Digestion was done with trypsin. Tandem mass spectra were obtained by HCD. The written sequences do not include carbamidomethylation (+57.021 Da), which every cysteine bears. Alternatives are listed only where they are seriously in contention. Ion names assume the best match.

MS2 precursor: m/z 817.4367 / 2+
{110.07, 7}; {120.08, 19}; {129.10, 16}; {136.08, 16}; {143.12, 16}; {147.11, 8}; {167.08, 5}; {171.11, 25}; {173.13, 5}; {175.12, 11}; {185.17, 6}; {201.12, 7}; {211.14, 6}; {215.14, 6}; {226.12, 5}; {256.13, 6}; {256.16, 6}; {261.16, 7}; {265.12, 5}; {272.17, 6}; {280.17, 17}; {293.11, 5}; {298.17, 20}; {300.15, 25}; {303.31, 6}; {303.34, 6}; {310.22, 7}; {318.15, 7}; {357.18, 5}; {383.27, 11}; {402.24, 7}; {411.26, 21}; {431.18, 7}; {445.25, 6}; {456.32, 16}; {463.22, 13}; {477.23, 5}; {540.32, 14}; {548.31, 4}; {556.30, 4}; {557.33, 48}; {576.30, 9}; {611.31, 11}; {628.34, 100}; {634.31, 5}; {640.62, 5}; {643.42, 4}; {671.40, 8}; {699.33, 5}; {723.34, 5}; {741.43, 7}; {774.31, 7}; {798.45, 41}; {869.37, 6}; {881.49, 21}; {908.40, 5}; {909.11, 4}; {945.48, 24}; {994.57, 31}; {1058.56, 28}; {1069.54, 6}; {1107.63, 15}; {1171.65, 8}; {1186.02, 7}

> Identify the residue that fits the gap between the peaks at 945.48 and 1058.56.
Subtraction gives 113.08, which matches the residue mass of leucine or isoleucine (L/I) (113.08).

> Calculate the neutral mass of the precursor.
The value is 1632.859 Da, the product of (m/z − 1.00728) and 2.

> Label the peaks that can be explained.
136.08 is imm(Y), 143.12 is a2, 171.11 is b2, 175.12 is y1, 211.14 is internal-IP, 265.12 is internal-EY-CO, 293.11 is internal-EY, 300.15 is b3, 318.15 is internal-LM(+15.99)G, 357.18 is internal-ENL, 402.24 is y3, 463.22 is b4, 548.31 is a5, 576.30 is b5, 611.31 is y5-NH3, 628.34 is y5, 741.43 is y6, 798.45 is y7, 881.49 is y8-CH4SO, 945.48 is y8, 994.57 is y9-CH4SO, 1058.56 is y9, 1171.65 is y10

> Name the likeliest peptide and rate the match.
AVEYLLM(+15.99)GIPENLR - 99%